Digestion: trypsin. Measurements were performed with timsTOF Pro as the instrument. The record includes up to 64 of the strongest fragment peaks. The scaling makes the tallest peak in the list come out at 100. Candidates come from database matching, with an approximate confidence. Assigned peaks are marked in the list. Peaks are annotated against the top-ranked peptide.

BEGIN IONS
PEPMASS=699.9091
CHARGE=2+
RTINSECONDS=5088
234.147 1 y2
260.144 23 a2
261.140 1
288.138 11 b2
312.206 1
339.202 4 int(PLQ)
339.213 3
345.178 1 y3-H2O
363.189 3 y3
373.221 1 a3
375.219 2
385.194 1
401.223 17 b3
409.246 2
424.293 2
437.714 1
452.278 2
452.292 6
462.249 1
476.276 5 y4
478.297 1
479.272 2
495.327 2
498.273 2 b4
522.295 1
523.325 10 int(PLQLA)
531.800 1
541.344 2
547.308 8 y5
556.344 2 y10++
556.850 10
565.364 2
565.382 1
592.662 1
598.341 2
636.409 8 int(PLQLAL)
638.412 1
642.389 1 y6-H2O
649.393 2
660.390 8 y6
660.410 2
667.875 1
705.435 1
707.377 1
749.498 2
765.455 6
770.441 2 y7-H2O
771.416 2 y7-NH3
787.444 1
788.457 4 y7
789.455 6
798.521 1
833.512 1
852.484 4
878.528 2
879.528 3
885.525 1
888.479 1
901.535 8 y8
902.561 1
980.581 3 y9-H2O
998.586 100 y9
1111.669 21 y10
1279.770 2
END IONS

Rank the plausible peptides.
C(pam)LLPLQLALESK
Confidence in the match: 0.99